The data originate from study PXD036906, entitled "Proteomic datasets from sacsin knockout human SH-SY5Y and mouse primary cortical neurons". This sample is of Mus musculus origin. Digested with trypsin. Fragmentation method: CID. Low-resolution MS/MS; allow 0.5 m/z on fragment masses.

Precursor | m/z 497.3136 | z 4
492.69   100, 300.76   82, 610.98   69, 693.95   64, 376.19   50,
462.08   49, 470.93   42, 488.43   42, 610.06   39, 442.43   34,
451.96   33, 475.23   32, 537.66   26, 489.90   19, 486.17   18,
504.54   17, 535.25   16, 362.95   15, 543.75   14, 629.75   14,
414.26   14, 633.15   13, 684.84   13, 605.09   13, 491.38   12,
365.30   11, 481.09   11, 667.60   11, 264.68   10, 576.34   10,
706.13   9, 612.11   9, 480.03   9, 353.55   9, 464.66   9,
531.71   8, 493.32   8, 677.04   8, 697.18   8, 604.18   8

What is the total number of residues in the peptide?
12 residues long.

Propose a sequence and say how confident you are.
(tmt)-RVDEK(tmt)PGLGTVK(tmt)
Reliability: confident, 99%

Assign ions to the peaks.
300.76 -> b3^2, 365.30 -> b4^2, 376.19 -> y1, 451.96 -> b8^3, 470.93 -> b9^3, 475.23 -> y2, 492.69 -> p-H2O^4, 543.75 -> b5^2, 576.34 -> y3, 633.15 -> y4, 693.95 -> y9^2, 706.13 -> b9^2

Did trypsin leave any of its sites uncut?
After R1; 1 in total.